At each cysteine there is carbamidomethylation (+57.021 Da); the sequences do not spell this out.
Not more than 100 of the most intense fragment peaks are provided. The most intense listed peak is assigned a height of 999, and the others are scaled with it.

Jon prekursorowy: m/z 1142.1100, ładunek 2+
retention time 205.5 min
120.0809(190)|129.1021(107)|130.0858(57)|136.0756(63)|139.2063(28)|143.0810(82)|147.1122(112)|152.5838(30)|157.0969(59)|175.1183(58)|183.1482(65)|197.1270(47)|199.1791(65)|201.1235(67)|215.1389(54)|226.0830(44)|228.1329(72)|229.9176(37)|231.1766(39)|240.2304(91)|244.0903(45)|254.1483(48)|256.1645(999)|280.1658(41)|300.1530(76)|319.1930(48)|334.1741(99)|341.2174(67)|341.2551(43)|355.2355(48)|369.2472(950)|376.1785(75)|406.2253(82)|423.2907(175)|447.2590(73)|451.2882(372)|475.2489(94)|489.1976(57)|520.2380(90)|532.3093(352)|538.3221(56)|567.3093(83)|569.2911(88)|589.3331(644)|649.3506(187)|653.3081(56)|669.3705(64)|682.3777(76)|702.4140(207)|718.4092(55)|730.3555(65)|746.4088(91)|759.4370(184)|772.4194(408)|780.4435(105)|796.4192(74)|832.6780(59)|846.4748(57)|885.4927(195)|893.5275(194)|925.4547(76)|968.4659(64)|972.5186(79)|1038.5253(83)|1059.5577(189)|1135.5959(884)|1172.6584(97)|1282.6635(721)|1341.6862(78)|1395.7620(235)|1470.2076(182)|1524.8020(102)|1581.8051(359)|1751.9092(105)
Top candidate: [Carbamyl]-VLLYGLGEIFPIENIYSATK [0.99]
Monoisotopic mass: 2282.2198 Da
Precursor error: -6.3 ppm
Explained intensity: 65%
Bond coverage: 17 of 19
Protein's organism: Homo sapiens
Measured neutral mass: 2282.205 Da
Fragment matches:
120.0809 immonium F
129.1021 y1-H2O
130.0858 y1-NH3
136.0756 immonium Y
143.0810 b1
147.1122 y1
226.0830 int EN-H2O
228.1329 int NI
244.0903 int EN
256.1645 b2
300.1530 int LGE
319.1930 y3
334.1741 int LYG
341.2551 a3
369.2472 b3
406.2253 y4
447.2590 int LLYG
520.2380 int ENIY
532.3093 b4
567.3093 int PIENI
569.2911 y5
589.3331 b5
682.3777 y6
702.4140 b6
759.4370 b7
796.4192 y7
925.4547 y8
1135.5959 y10
1282.6635 y11
1395.7620 y12
1524.8020 y13
1581.8051 y14
1751.9092 y16

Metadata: Taxon: Homo sapiens. Recorded for this sample: run type: fraction series; strain: HEK293; material: cells; dose: 1 mg peptide; fraction: 01. The peptides result from digestion with trypsin. How were the ions fragmented? By HCD.